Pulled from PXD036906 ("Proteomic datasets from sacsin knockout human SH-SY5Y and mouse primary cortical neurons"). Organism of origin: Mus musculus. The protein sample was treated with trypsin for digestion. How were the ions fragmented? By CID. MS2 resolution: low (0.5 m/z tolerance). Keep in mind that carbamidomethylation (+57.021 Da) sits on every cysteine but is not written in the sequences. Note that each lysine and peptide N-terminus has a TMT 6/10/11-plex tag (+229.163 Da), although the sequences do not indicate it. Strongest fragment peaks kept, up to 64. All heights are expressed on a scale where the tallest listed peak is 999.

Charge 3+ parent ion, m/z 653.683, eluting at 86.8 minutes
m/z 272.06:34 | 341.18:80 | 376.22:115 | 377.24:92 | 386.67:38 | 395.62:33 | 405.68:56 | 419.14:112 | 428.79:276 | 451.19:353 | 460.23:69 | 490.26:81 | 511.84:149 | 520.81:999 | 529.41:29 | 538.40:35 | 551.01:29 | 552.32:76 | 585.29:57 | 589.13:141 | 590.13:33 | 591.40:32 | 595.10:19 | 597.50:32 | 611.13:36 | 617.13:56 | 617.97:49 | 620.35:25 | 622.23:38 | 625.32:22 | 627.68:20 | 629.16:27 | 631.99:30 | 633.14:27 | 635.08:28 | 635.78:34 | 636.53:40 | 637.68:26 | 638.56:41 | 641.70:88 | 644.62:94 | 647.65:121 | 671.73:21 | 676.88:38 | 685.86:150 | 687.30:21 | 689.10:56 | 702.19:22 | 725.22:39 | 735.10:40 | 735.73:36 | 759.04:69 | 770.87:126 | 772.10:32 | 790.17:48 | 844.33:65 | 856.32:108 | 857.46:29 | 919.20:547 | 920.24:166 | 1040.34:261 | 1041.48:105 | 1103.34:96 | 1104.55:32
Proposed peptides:
#1 IWCTEPSPGIVAFPR (99%)
PTMs: only the fixed ones
Cleavages seen: 9 of 14
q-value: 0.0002
Species: Mus musculus
Neutral mass: 1958.027 Da
Identified fragments: [(272.06, "y2+"), (419.14, "y3+"), (428.79, "y8++"), (490.26, "y4+"), (511.84, "y10-H2O++"), (520.81, "y10++"), (585.29, "y11++"), (589.13, "y5+"), (590.13, "y5+ 13C"), (629.16, "b9++"), (635.78, "y12++"), (647.65, "precursor-H2O+++"), (685.86, "b10++"), (689.10, "b3+"), (702.19, "y6+"), (770.87, "b12++"), (790.17, "b4+"), (844.33, "b13++"), (856.32, "y8+"), (857.46, "y8+ 13C"), (919.20, "b5+"), (920.24, "b5+ 13C"), (1040.34, "y10+"), (1041.48, "y10+ 13C"), (1103.34, "b7+")]